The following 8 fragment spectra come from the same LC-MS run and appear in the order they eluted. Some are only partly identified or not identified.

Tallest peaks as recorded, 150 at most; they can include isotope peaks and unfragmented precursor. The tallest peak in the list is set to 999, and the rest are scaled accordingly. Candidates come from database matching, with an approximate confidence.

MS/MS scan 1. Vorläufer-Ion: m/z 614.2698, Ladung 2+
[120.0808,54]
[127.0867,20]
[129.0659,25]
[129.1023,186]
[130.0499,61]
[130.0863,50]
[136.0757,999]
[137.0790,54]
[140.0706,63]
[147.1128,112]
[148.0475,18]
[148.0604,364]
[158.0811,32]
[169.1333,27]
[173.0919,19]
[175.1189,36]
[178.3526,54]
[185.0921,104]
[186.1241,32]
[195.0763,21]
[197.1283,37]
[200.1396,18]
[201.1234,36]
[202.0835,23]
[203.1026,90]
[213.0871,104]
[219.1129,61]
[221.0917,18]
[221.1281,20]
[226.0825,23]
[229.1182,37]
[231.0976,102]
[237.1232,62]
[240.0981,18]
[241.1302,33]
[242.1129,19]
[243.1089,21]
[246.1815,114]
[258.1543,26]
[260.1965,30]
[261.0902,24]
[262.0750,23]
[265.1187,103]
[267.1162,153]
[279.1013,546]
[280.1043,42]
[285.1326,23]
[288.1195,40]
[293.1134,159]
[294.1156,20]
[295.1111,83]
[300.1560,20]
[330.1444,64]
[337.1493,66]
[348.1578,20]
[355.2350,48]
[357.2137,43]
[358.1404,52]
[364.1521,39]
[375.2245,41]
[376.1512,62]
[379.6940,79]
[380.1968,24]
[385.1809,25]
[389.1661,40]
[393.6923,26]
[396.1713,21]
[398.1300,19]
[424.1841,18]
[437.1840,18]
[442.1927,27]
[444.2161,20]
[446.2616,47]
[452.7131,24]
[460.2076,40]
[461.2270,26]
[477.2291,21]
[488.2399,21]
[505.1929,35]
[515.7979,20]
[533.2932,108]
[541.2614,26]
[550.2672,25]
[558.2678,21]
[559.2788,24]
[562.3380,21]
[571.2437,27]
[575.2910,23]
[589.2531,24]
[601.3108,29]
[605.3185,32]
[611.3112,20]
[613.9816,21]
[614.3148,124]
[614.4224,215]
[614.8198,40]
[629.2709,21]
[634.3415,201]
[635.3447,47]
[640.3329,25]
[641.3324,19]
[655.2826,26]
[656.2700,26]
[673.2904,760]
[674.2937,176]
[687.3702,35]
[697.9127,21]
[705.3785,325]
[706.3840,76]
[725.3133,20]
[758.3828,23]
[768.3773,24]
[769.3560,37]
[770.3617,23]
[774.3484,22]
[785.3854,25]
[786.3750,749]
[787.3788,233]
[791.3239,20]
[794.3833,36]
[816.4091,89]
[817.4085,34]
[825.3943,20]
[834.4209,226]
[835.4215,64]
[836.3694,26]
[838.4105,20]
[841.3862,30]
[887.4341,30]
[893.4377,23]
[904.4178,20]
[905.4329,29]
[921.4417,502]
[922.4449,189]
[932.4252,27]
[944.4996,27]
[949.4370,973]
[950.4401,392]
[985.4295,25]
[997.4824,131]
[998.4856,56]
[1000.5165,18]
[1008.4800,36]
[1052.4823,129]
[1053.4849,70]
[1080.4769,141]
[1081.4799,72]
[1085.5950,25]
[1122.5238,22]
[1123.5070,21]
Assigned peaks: 148.06 is y1, 279.10 is y2, 258.15 is b2, 444.22 is b4, 558.27 is b5, 673.29 is b6, 337.15 is b6++, 786.38 is b7, 393.69 is b7++, 949.44 is b8, 1080.48 is b9, 130.05 is y1-H2O, 261.09 is y2-H2O, 241.13 is b2-NH3, 655.28 is b6-H2O, 656.27 is b6-NH3, 385.18 is b7-NH3++, 758.38 is a7, 921.44 is a8, 1052.48 is a9, 201.12 is int. DL-CO, 229.12 is int. DL, 267.12 is int. YM-CO, 295.11 is int. YM, 136.08 is imm(Y), 137.08 is imm(Y) M+1, 280.10 is y2 M+1, 674.29 is b6 M+1, 787.38 is b7 M+1, 922.44 is a8 M+1, 950.44 is b8 M+1, 1053.48 is a9 M+1, 1081.48 is b9 M+1
Match: TREGNDLYME
ID confidence: 0.98
Calculated monoisotopic mass: 1226.5238 Da | Protein match: ATP synthase subunit beta, chloroplastic (atpB, P19366) | Neutral mass: 1226.525 Da | Order taken from the database: T1-R2, E3-G4

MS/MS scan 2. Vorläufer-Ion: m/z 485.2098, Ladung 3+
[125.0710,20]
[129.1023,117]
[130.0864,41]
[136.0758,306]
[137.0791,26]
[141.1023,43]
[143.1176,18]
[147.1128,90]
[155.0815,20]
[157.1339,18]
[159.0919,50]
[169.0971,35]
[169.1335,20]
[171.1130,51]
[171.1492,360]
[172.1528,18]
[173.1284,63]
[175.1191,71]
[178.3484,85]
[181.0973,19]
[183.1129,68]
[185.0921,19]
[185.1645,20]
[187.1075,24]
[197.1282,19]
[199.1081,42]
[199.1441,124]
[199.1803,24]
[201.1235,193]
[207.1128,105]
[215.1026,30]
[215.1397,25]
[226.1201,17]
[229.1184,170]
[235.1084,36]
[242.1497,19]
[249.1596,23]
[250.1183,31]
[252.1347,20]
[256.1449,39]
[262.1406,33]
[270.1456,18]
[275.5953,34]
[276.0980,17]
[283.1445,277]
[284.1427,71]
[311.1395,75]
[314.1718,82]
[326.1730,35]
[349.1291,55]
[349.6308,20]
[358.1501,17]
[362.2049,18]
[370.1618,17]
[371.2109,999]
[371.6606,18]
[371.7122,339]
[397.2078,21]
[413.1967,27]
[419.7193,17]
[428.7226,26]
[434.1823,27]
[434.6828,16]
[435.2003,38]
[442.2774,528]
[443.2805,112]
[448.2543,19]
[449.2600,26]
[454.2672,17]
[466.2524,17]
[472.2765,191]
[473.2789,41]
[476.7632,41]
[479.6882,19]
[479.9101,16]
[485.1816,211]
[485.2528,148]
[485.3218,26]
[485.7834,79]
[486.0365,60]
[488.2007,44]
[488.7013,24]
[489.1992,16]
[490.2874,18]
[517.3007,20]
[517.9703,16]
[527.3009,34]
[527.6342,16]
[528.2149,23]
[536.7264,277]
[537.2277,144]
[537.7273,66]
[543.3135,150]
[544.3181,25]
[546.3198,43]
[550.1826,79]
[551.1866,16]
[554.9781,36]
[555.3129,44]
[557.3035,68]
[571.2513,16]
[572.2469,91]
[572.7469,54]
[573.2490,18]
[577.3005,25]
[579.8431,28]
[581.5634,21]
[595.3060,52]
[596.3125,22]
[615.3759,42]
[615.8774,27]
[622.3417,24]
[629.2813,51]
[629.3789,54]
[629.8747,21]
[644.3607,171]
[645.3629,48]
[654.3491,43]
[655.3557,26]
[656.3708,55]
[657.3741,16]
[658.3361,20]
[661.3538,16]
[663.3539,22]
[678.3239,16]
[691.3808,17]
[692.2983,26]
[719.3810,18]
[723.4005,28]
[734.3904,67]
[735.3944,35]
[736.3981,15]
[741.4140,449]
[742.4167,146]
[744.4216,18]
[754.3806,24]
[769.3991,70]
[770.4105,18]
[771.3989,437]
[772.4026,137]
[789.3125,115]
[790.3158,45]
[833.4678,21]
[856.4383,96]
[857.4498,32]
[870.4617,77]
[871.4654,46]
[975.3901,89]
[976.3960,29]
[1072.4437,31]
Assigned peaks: 147.11 is y1, 435.20 is y3, 629.28 is y5, 789.31 is y6, 975.39 is y7, 488.20 is y7++, 1072.44 is y8, 536.73 is y8++, 358.15 is y8+++, 572.25 is y9++, 311.14 is b2, 129.10 is y1-H2O, 130.09 is y1-NH3, 479.69 is y7-NH3++, 528.21 is y8-NH3++, 283.14 is a2, 136.08 is imm(Y), 159.09 is imm(W), 137.08 is imm(Y) M+1, 488.70 is y7++ M+1, 489.20 is y7++ M+2, 537.23 is y8++ M+1, 537.73 is y8++ M+2, 572.75 is y9++ M+1, 573.25 is y9++ M+2, 790.32 is y6 M+1, 976.40 is y7 M+1
Match: FYAPWC(cam)GHC(cam)QK
ID confidence: 0.95
Calculated monoisotopic mass: 1452.6067 Da | Neutral mass: 1452.608 Da | Order taken from the database: F1-Y2, G7-H8, C9-Q10

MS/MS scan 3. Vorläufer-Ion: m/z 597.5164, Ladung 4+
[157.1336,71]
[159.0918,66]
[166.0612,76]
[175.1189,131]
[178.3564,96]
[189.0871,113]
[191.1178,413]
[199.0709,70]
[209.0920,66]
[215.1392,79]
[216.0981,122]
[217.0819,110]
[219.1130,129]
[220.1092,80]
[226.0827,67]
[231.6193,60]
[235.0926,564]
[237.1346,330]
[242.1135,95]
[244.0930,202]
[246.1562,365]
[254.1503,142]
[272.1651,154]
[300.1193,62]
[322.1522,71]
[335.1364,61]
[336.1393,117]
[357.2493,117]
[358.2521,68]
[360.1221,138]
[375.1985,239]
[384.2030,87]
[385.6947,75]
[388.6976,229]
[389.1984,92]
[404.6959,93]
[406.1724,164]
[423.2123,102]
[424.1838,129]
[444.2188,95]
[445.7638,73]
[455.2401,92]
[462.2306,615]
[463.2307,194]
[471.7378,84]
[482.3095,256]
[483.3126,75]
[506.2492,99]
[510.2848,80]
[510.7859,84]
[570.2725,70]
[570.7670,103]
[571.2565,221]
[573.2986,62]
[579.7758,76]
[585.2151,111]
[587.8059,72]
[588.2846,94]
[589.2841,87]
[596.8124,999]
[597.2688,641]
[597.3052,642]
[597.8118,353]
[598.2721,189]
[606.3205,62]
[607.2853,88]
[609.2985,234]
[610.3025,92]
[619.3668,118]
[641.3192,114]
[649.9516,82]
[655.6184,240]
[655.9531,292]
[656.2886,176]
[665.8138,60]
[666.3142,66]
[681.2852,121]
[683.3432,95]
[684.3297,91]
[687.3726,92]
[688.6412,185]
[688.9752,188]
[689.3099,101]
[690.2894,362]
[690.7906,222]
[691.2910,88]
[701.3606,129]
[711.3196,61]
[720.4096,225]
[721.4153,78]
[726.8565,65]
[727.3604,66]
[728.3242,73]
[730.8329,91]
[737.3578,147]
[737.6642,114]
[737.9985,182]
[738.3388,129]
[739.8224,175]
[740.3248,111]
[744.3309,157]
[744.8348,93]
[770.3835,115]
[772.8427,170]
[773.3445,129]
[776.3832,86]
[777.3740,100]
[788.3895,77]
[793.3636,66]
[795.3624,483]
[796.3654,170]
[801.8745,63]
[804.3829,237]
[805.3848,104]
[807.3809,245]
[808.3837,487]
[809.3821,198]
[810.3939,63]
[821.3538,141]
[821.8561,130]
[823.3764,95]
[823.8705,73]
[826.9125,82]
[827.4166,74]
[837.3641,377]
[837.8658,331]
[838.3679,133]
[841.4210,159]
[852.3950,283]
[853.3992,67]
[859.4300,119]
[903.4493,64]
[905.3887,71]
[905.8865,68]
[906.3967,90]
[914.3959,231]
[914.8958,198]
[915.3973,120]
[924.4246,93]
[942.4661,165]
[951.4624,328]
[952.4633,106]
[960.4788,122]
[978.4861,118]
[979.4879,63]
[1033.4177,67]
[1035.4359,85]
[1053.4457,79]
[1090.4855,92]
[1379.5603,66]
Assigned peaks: 175.12 is y1, 246.16 is y2, 375.20 is y3, 462.23 is y4, 231.62 is y4++, 609.30 is y5, 795.36 is y7, 1053.45 is y9, 1035.44 is y17++, 219.11 is b2, 455.24 is b4, 641.32 is b5, 804.38 is b6, 903.45 is b7, 960.48 is b8, 444.22 is y4-H2O, 906.40 is y8-H2O, 942.47 is b8-H2O, 471.74 is b8-H2O++, 191.12 is a2, 776.38 is a6, 384.20 is int. FVH, 423.21 is int. VHW, 159.09 is imm(W), 463.23 is y4 M+1, 610.30 is y5 M+1, 796.37 is y7 M+1, 805.38 is b6 M+1
Match: AFVHWYVGE(cam)GMEEGEFSEAR
ID confidence: 0.55
Runners-up: AFVHWYVGEGME(cam)EGEFSEAR [0.10]; something else [0.35]
Neutral mass: 2386.036 Da

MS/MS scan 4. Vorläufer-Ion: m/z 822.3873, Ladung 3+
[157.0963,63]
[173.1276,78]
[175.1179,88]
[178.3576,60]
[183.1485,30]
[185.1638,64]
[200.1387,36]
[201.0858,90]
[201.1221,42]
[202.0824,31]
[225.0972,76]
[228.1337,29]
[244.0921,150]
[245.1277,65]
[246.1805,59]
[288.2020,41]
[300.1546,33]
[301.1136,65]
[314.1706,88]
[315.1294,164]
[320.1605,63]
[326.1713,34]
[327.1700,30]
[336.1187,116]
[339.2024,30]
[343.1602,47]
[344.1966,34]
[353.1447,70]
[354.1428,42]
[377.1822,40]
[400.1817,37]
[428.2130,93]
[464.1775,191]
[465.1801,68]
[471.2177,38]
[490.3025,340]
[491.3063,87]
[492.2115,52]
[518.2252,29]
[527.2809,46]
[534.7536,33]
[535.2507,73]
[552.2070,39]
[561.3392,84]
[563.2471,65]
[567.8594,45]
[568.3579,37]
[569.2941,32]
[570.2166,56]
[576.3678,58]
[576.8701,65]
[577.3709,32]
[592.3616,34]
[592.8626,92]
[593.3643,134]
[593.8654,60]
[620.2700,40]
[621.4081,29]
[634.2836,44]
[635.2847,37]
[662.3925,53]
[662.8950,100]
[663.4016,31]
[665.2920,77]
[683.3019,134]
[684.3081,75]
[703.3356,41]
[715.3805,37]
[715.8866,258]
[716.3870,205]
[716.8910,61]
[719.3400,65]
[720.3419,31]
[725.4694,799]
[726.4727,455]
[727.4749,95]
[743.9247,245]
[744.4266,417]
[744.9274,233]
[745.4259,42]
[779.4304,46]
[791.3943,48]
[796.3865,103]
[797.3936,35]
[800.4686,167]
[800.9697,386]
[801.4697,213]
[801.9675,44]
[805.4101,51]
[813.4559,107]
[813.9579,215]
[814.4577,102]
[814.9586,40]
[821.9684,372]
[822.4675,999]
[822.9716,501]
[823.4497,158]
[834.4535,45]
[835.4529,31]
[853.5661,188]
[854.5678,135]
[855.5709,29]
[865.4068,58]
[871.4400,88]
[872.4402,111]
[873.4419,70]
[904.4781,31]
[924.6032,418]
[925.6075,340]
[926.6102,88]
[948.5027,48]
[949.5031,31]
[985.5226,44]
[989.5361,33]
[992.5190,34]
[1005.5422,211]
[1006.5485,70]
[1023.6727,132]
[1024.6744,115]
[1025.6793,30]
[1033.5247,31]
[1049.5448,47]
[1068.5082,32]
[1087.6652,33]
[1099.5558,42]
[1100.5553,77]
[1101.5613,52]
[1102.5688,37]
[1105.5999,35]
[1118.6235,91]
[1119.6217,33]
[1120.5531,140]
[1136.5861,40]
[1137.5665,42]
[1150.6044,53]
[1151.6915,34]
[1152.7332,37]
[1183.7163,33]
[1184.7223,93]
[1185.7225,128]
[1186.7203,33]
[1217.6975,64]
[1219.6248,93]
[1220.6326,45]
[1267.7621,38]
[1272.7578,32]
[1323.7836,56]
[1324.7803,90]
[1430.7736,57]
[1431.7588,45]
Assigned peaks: 246.18 is y2, 490.30 is y4, 561.34 is y5, 834.45 is y7, 948.50 is y8, 1049.54 is y9, 1150.60 is y10, 225.10 is b2, 354.14 is b3, 570.22 is b5, 683.30 is b6, 796.39 is b7, 1068.51 is b10, 534.75 is b10++, 552.21 is b5-H2O, 665.29 is b6-H2O, 865.41 is b8-H2O, 491.31 is y4 M+1, 684.31 is b6 M+1, 797.39 is b7 M+1, 835.45 is y7 M+1, 949.50 is y8 M+1
Match: SHEDTIISNASC(cam)TTNC(cam)LAPFVK
ID confidence: 0.90
Calculated monoisotopic mass: 2464.1363 Da | Neutral mass: 2464.140 Da | Order taken from the database: S1-H2, D4-T5, S8-A10, S11-C12, C16-L17, P19-F20, V21-K22

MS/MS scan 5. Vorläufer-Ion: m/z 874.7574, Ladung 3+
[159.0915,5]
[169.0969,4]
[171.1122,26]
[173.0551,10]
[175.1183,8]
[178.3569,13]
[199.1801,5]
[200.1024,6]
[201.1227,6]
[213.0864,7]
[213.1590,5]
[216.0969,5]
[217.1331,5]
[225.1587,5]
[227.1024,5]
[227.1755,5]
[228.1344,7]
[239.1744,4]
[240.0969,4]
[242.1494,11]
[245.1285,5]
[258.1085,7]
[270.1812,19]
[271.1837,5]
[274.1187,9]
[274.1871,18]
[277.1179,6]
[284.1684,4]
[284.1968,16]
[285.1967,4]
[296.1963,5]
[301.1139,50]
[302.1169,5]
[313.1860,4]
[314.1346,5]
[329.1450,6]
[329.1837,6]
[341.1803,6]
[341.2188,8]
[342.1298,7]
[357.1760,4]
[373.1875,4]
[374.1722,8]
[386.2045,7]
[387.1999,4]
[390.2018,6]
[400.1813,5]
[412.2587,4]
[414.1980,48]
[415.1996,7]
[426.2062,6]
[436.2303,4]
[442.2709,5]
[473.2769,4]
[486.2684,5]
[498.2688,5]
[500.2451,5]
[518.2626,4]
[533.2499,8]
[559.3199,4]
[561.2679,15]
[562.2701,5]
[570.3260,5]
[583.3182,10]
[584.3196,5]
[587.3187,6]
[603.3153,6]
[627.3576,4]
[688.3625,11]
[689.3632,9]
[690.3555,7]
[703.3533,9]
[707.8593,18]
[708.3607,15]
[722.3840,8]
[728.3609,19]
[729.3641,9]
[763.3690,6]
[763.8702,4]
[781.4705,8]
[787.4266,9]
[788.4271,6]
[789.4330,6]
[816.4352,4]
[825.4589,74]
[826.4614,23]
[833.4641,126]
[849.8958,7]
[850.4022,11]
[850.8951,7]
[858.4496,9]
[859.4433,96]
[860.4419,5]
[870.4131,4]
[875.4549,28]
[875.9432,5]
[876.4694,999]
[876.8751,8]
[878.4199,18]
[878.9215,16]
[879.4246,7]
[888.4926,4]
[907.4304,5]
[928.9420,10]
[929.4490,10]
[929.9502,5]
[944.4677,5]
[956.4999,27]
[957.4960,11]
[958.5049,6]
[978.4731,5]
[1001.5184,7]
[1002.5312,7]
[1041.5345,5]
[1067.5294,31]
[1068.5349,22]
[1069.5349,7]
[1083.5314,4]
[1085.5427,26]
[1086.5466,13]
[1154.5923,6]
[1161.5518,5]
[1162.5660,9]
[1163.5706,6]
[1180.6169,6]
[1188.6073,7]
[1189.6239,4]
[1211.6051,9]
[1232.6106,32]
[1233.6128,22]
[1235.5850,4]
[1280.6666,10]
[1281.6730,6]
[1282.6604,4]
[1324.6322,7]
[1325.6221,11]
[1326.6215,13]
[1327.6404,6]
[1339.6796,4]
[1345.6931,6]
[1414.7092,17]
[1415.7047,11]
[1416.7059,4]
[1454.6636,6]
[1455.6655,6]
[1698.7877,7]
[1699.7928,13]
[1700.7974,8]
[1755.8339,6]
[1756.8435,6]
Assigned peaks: 284.17 is y2, 486.27 is y4, 587.32 is y5, 688.36 is y6, 787.43 is y7, 1001.52 is y9, 1161.55 is y10, 1324.63 is y11, 171.11 is b2, 270.18 is b3, 341.22 is b4, 412.26 is b5, 722.38 is b8-H2O, 271.18 is b3 M+1, 689.36 is y6 M+1, 788.43 is y7 M+1, 789.43 is y7 M+2
Match: GLVAAQEAANPFEYC(cam)DVVTTTTHK
ID confidence: 0.60
Runners-up: something else [0.40]
Neutral mass: 2621.250 Da

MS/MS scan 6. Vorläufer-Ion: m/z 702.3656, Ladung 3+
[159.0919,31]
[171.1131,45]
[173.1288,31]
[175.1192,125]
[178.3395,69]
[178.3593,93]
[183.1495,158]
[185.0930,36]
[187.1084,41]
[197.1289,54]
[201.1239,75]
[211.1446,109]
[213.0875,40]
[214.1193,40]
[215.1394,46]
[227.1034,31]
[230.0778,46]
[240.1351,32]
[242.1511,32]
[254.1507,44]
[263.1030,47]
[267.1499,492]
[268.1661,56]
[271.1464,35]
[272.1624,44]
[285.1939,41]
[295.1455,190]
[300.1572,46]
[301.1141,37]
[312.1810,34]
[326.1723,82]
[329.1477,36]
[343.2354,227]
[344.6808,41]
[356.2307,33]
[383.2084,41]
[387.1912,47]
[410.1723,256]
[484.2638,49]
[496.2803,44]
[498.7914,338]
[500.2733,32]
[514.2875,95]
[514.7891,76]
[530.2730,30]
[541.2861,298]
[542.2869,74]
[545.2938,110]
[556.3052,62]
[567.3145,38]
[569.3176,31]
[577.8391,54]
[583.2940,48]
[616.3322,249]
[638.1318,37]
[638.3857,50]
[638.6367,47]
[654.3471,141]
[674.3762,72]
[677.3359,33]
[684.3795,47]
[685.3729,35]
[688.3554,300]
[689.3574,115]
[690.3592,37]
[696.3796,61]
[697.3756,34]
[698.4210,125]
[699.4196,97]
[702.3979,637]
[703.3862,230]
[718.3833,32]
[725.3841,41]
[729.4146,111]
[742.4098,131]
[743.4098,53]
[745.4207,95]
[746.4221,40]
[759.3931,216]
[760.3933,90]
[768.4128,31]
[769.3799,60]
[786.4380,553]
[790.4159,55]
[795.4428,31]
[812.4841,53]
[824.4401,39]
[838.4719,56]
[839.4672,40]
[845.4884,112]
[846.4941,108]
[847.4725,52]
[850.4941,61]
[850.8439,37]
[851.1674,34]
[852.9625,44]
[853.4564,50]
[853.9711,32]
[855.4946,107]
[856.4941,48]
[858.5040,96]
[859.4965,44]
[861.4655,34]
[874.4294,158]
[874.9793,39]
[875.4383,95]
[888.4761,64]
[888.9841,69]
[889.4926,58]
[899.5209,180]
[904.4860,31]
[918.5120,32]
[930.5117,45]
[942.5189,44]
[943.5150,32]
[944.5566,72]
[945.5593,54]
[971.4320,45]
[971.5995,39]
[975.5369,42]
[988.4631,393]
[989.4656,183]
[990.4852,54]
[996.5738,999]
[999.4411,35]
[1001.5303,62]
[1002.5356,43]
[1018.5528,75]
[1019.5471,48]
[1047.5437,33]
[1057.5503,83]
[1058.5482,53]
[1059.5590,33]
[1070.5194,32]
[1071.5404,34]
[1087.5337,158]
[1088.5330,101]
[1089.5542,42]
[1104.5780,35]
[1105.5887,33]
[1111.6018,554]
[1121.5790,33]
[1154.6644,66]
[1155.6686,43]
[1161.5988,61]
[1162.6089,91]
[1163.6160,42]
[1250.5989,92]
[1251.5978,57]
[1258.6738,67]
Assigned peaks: 175.12 is y1, 312.18 is y2, 484.26 is y4, 541.29 is y5, 271.15 is y5++, 688.36 is y6, 344.68 is y6++, 759.39 is y7, 874.43 is y8, 988.46 is y9, 1087.53 is y10, 1250.60 is y11, 285.19 is b2, 356.23 is b3, 742.41 is b7, 855.49 is b8, 1018.55 is b9, 616.33 is b11++, 971.43 is y9-NH3, 268.17 is b2-NH3, 725.38 is b7-NH3, 838.47 is b8-NH3, 1001.53 is b9-NH3, 254.15 is int. LAS-H2O, 272.16 is int. LAS, 300.16 is int. LAD, 301.11 is int. NDA, 329.15 is int. VND, 387.19 is int. SLAD, 542.29 is y5 M+1, 689.36 is y6 M+1, 690.36 is y6 M+2, 743.41 is b7 M+1, 760.39 is y7 M+1, 856.49 is b8 M+1, 875.44 is y8 M+1, 989.47 is y9 M+1, 1002.54 is b9-NH3 M+1, 1019.55 is b9 M+1, 1088.53 is y10 M+1, 1251.60 is y11 M+1
Match: (carb)-KLASLADLYVNDAFGTAHR
ID confidence: 0.80
Runners-up: something else [0.20]
Neutral mass: 2104.075 Da

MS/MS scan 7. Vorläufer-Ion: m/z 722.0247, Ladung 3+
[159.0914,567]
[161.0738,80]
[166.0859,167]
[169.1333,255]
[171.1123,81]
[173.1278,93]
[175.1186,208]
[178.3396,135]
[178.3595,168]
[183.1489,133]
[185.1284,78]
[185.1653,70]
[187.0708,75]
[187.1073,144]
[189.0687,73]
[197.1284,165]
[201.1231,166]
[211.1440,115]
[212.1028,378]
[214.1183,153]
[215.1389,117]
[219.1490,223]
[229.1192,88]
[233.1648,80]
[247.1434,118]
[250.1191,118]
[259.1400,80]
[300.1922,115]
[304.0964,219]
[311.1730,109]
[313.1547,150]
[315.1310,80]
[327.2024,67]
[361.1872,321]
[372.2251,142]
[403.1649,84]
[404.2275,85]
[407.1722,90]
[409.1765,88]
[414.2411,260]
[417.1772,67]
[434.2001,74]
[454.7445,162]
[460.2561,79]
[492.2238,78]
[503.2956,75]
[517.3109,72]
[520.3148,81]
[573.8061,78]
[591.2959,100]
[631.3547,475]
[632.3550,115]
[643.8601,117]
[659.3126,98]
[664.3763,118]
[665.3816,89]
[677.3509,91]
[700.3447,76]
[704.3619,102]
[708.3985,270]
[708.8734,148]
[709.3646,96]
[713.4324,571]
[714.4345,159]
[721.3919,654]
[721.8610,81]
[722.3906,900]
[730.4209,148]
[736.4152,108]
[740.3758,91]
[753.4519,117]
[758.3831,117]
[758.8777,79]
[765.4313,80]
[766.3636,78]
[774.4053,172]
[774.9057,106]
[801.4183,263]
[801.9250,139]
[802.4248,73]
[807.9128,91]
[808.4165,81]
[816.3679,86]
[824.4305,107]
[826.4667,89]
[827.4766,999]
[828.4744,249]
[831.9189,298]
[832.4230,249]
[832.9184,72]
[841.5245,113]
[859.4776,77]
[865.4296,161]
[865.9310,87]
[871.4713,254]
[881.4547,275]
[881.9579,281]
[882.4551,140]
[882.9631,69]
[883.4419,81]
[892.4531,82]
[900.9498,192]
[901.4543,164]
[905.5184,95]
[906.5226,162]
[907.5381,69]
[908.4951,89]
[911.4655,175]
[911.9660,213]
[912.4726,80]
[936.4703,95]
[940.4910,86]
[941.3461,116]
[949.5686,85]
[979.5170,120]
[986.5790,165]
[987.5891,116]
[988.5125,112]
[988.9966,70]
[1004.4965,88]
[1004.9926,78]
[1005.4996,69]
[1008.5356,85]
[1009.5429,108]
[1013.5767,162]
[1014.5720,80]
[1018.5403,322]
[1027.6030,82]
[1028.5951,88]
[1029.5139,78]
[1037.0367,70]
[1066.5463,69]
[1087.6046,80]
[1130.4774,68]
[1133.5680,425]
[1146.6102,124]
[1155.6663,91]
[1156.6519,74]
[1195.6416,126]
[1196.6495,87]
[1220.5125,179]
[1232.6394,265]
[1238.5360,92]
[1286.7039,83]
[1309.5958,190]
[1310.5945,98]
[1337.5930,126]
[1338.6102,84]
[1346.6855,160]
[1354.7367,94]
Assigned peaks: -
Match: unassigned
Neutral mass: 2163.052 Da

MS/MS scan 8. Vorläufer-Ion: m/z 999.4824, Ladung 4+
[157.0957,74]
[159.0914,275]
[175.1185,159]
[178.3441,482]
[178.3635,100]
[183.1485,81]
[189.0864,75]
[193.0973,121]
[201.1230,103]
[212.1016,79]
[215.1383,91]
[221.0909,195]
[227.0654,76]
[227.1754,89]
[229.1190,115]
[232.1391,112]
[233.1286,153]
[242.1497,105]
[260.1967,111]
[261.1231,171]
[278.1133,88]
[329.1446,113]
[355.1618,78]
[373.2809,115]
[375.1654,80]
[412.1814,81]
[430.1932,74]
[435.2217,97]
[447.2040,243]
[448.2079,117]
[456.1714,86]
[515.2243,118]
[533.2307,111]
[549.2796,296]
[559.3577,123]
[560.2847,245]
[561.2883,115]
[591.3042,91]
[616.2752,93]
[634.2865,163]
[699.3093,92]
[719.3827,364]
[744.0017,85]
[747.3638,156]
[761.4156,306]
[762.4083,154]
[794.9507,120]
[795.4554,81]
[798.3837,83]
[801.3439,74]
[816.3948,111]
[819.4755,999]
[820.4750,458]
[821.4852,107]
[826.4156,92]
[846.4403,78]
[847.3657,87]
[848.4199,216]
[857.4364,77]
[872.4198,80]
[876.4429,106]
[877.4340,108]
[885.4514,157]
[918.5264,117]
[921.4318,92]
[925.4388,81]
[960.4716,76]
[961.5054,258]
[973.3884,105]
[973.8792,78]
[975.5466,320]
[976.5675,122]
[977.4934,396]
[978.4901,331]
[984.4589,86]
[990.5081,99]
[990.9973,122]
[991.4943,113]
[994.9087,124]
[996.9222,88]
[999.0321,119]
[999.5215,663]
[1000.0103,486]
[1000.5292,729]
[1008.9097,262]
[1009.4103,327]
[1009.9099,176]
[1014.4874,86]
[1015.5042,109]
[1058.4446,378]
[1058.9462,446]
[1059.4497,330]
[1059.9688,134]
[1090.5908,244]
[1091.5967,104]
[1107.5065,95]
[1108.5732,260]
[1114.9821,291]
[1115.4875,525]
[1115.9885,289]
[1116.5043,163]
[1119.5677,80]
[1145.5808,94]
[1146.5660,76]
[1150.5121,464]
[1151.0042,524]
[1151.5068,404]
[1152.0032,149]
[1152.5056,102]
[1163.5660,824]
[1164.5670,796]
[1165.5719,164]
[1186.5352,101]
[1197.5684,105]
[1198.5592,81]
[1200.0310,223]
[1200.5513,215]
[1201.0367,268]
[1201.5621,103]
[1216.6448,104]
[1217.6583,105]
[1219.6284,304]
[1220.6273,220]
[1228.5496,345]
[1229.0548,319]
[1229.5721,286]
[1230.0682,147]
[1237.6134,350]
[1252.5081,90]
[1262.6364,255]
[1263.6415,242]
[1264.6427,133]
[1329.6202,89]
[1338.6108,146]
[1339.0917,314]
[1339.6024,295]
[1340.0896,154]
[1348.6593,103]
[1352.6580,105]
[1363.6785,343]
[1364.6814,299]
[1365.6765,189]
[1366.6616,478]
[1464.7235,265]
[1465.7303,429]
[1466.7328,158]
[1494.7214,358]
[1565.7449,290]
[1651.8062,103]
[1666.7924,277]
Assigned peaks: 260.20 is y2, 373.28 is y3, 559.36 is y4, 819.48 is y6, 918.53 is y7, 975.55 is y8, 1090.59 is y9, 1219.63 is y10, 1465.73 is y27++, 977.49 is y27+++, 847.37 is b8, 1252.51 is b12, 973.39 is b18++, 1008.91 is b19++, 1058.44 is b20++, 1114.98 is b21++, 1150.51 is b22++, 1200.03 is b23++, 1228.55 is b24++, 1338.61 is b26++, 1565.74 is y29-NH3++, 278.11 is int. GYG, 329.14 is int. DVN, 447.20 is int. PYW, 560.28 is int. PYWL, 159.09 is imm(W), 448.21 is int. PYW M+1, 561.29 is int. PYWL M+1, 820.48 is y6 M+1, 821.49 is y6 M+2, 1009.41 is b19++ M+1, 1009.91 is b19++ M+2, 1058.95 is b20++ M+1, 1059.45 is b20++ M+2, 1091.60 is y9 M+1, 1115.49 is b21++ M+1, 1115.99 is b21++ M+2, 1151.00 is b22++ M+1, 1151.51 is b22++ M+2, 1152.00 is b22++ M+3, 1220.63 is y10 M+1, 1229.05 is b24++ M+1
Match: SGVYTDSHC(cam)GSTPMDVNHAVLAVGYGVEDGVPYWLIK isolated at M+1
ID confidence: 0.90
Calculated monoisotopic mass: 3992.8713 Da | Neutral mass: 3993.900 Da (M+1 peak) | Order taken from the database: S1-H8, C9-G10, S11-T12, P13-H18, Y25-G26, P32-Y33, I36-K37

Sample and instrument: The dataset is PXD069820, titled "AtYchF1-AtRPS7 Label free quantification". The sample comes from Arabidopsis thaliana. Proteins were cut into peptides with trypsin. Spectra were acquired by HCD fragmentation; the instrument was Orbitrap Fusion Lumos.